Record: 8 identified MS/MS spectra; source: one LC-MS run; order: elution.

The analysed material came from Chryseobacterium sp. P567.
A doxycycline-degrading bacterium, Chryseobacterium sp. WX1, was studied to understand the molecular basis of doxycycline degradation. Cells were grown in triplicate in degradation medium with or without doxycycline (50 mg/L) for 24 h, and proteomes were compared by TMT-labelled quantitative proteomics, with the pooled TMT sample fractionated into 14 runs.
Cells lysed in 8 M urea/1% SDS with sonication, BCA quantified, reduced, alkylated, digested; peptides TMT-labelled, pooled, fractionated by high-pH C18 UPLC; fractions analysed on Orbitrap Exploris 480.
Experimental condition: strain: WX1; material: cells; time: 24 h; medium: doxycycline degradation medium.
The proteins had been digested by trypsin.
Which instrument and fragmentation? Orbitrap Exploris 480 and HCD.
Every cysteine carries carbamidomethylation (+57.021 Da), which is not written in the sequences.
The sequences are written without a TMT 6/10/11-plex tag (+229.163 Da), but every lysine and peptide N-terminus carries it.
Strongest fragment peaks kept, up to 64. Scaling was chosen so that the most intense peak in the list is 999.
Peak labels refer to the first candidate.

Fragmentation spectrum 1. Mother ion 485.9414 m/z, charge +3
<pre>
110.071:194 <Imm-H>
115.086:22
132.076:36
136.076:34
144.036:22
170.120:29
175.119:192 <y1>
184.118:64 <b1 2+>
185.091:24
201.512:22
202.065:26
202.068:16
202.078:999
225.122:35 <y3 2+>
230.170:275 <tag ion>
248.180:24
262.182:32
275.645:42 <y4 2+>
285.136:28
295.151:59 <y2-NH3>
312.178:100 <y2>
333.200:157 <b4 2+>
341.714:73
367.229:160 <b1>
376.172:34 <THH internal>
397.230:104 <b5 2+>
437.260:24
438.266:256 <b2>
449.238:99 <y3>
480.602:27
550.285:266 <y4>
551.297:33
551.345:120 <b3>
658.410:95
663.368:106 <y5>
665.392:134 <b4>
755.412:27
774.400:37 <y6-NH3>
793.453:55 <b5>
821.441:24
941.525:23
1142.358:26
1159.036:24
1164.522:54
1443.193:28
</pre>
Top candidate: HALNQITHHR
ID confidence: 0.99
Theoretical neutral mass: 1454.8058 Da | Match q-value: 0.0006 | Neutral mass: 1454.802 Da | Order not fixed by the main ion series: none

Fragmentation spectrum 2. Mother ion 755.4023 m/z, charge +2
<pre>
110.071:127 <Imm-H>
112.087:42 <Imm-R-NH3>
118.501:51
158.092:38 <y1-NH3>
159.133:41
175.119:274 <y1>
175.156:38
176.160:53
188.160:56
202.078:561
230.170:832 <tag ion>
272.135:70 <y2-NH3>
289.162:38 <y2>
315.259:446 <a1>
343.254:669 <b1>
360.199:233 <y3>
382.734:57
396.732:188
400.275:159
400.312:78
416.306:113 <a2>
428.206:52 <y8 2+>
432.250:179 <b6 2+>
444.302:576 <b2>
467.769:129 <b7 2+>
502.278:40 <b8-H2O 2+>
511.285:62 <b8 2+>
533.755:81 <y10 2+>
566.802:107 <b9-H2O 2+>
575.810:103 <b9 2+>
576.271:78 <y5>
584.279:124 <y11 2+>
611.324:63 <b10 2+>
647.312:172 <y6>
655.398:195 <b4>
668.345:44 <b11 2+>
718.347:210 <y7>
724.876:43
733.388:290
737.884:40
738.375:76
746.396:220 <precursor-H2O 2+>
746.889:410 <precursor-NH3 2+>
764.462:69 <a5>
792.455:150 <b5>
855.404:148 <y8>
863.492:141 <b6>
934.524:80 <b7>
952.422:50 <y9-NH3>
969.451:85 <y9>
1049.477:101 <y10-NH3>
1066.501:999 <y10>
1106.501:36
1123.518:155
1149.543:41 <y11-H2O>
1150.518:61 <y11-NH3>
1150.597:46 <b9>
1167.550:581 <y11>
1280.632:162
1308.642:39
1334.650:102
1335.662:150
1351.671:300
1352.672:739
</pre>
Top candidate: ITPNHAASEANR
ID confidence: 0.99
Theoretical neutral mass: 1508.7898 Da | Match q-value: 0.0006 | Neutral mass: 1508.790 Da | Order not fixed by the main ion series: none

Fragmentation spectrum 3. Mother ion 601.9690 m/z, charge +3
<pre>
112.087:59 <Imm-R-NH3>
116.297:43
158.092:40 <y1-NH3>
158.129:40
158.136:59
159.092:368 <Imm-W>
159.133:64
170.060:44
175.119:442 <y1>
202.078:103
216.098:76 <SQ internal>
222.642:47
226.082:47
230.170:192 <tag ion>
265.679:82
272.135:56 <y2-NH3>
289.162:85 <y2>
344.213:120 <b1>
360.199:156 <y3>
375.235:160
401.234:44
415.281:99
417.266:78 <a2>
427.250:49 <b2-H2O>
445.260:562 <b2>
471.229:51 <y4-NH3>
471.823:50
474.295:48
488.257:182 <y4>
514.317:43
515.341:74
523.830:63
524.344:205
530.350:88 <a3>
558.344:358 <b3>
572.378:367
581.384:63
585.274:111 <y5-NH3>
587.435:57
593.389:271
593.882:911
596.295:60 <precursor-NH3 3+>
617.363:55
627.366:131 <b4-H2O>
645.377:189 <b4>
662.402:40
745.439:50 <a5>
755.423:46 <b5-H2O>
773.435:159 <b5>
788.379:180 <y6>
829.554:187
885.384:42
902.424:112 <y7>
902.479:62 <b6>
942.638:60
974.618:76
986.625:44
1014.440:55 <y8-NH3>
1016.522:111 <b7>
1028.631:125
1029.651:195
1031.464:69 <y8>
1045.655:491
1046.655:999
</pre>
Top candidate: NTISQENWNQANR
ID confidence: 0.99
Theoretical neutral mass: 1802.8863 Da | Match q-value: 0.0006 | Neutral mass: 1802.885 Da | Order not fixed by the main ion series: W8-N9

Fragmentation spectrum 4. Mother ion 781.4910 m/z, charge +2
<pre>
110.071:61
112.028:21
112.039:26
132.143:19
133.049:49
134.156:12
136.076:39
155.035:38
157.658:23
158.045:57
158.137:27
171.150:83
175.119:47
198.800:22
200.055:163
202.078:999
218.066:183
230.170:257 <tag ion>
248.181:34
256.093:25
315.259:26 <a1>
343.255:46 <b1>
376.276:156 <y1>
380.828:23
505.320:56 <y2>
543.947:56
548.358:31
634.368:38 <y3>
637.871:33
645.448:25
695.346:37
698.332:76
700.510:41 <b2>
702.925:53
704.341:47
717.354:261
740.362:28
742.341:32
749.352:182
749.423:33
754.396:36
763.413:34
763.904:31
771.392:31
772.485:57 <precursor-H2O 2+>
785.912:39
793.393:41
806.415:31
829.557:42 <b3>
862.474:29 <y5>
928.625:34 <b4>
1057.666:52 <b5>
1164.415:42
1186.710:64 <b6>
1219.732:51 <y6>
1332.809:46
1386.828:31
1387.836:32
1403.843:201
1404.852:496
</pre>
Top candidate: IKEVEEK
ID confidence: 0.90
Theoretical neutral mass: 1560.9695 Da | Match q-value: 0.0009 | Neutral mass: 1560.967 Da | Order not fixed by the main ion series: none

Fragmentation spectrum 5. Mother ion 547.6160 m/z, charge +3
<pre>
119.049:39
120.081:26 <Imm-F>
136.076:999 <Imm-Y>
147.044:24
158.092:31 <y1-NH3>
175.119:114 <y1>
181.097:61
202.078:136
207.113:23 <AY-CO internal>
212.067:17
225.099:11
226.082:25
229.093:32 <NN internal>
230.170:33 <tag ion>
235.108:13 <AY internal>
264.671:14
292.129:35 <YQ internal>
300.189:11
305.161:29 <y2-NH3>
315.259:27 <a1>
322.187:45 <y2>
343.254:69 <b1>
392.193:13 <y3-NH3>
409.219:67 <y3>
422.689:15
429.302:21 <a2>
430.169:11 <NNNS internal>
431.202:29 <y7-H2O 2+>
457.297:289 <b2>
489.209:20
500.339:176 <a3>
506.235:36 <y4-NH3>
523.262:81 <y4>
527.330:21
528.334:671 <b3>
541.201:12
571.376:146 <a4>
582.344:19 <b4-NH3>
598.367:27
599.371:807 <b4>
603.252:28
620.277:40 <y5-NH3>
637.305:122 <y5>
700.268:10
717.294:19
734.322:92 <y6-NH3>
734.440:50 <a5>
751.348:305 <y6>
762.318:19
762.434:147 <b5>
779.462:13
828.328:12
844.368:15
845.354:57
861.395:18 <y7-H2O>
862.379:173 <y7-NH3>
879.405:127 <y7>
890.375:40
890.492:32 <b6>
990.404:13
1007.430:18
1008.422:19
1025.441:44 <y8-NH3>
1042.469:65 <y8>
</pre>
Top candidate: LNAAYQNNNSFR
ID confidence: 0.99
Theoretical neutral mass: 1639.8270 Da | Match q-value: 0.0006 | Neutral mass: 1639.826 Da | Order not fixed by the main ion series: none

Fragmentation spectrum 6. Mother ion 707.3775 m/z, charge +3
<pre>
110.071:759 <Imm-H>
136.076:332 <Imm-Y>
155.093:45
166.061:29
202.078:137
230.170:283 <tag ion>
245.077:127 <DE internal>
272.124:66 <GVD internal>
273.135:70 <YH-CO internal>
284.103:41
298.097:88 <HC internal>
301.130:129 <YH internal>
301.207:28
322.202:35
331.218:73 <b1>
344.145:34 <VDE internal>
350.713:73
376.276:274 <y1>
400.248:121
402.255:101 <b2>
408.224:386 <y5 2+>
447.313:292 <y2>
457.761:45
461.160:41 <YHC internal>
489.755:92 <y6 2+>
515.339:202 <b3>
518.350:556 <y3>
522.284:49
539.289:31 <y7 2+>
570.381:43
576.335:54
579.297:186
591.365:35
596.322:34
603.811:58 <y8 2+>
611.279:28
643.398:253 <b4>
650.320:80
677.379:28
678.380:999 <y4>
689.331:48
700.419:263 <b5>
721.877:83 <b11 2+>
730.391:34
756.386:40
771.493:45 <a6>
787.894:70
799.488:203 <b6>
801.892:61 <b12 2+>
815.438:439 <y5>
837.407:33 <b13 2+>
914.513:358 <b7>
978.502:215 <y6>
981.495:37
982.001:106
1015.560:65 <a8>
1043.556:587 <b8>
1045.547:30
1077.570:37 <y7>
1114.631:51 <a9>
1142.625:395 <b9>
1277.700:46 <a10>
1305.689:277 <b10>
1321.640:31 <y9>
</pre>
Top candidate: TALQGVDEVYHCAAK
ID confidence: 0.99
Theoretical neutral mass: 2119.1138 Da | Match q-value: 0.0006 | Neutral mass: 2119.111 Da | Order not fixed by the main ion series: none

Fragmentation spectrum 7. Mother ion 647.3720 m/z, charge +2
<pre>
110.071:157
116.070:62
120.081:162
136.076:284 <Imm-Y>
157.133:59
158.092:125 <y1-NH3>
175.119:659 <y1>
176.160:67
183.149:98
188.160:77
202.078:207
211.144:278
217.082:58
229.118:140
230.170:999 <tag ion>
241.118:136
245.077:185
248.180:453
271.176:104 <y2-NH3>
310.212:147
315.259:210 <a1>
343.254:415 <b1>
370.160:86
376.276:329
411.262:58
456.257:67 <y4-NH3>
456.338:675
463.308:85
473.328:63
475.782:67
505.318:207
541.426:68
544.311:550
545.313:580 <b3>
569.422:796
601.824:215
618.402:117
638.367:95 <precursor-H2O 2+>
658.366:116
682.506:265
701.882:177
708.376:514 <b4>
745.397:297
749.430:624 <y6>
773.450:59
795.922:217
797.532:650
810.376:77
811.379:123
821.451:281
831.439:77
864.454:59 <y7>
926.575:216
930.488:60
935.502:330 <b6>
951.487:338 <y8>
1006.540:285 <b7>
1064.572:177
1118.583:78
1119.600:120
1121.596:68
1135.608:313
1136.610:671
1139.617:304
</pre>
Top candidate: LSDYLNALR
ID confidence: 0.99
Theoretical neutral mass: 1292.7291 Da | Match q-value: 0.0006 | Neutral mass: 1292.729 Da | Order not fixed by the main ion series: L5-N6

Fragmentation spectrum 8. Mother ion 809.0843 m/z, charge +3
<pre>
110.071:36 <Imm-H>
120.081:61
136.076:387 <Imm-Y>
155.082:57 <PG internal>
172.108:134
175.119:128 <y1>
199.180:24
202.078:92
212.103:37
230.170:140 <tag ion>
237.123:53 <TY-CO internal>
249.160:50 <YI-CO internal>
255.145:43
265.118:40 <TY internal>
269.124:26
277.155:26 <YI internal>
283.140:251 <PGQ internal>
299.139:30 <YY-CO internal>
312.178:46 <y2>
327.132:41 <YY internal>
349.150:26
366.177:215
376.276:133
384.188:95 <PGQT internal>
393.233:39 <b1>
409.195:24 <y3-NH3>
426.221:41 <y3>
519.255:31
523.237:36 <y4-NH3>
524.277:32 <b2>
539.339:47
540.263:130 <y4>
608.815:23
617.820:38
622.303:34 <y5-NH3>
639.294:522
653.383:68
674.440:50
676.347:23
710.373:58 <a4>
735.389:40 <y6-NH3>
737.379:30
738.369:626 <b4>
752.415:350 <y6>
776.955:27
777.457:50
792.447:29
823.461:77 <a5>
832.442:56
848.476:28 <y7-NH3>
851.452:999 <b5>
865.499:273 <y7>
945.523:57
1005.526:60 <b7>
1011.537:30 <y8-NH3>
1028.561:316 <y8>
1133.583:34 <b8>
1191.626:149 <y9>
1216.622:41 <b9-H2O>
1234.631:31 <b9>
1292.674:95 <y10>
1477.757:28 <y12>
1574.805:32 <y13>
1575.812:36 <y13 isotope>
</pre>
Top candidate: YMDVLPGQTYYIIVNNHR
ID confidence: 0.90
Theoretical neutral mass: 2424.2463 Da | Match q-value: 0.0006 | Neutral mass: 2424.231 Da | Order not fixed by the main ion series: D3-V4, I13-V14